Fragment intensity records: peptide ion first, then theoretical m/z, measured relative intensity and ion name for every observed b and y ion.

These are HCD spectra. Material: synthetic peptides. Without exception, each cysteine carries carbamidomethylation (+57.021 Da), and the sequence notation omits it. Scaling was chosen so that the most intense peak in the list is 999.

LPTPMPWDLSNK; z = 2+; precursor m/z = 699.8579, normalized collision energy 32
859.431 <999> y7+
1087.524 <749> y9+
211.144 <310> b2+
1188.572 <230> y10+
544.266 <220> y9++
312.192 <210> b3+
430.219 <210> y7++
461.272 <190> y4+
990.471 <130> y8+
643.316 <110> y11++
576.299 <100> y5+
594.790 <100> y10++
348.188 <90> y3+
147.113 <80> y1+
261.156 <80> y2+
540.285 <70> b5+
938.444 <60> b8+
495.739 <50> y8++
762.378 <50> y6+
1285.625 <40> y11+
409.245 <10> b4+
1051.528 <10> b9+
1138.560 <10> b10+

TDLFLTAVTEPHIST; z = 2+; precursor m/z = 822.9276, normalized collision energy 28
554.293 <999> y5+
330.166 <859> b3+
1055.537 <719> y10+
477.234 <509> b4+
784.384 <460> y7+
954.489 <420> y9+
883.452 <390> y8+
1168.621 <340> y11+
590.318 <260> b5+
217.082 <240> b2+
683.336 <190> y6+
762.403 <130> b7+
1315.689 <120> y12+
691.366 <110> b6+
457.241 <90> y4+
861.472 <80> b8+
962.519 <70> b9+
763.398 <50> b14++
120.066 <40> y1+
207.098 <20> y2+

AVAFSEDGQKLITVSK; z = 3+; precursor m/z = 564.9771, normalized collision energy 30
761.909 <999> y14++
652.856 <430> y12++
726.391 <360> y13++
171.113 <350> b2+
234.145 <160> y2+
434.261 <100> y4+
242.150 <90> b3+
609.340 <70> y11++
147.113 <50> y1+
973.604 <50> y9+
333.213 <40> y3+
544.819 <40> y10++
547.345 <40> y5+
1088.631 <40> y10+
1304.706 <40> y12+
487.306 <30> y9++
660.429 <30> y6+
788.524 <30> y7+
811.443 <20> y15++
1217.674 <10> y11+

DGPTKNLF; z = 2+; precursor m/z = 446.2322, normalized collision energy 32
166.086 <999> y1+
360.208 <509> y6++
613.294 <360> b6+
622.356 <210> y5+
726.378 <210> b7+
521.308 <110> y4+
499.251 <100> b5+
719.409 <100> y6+
173.056 <90> b2+
279.170 <60> y2+
371.156 <50> b4+
270.108 <20> b3+
388.719 <10> y7++
393.213 <10> y3+

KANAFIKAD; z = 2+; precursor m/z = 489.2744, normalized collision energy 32
645.372 <999> b6+
333.177 <526> y3+
205.082 <473> y2+
532.288 <395> b5+
422.756 <316> b8++
134.045 <237> y1+
849.446 <237> y8+
200.139 <210> b2+
778.409 <210> y7+
773.467 <158> b7+
385.219 <131> b4+
593.329 <131> y5+
664.366 <105> y6+
314.182 <79> b3+

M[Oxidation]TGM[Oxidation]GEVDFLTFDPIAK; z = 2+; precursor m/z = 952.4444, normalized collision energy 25
428.287 <999> y4+
791.430 <529> y7+
1166.609 <410> y10+
249.090 <340> b2+
543.314 <320> y5+
453.147 <270> b4+
904.514 <270> y8+
1265.678 <270> y11+
690.382 <230> y6+
218.150 <210> y2+
1451.742 <210> y13+
639.211 <190> b6+
1051.582 <190> y9+
738.280 <160> b7+
306.112 <120> b3+
828.403 <120> y15++
147.113 <100> y1+
853.307 <100> b8+
1476.602 <100> b13+
1113.459 <80> b10+
1655.799 <70> y15+
1000.375 <60> b9+
1394.720 <60> y12+
510.169 <50> b5+
1598.777 <40> y14+
331.234 <30> y3+
878.927 <30> y16++
1214.507 <30> b11+
799.892 <20> y14++
1361.575 <20> b12+
1686.739 <10> b15+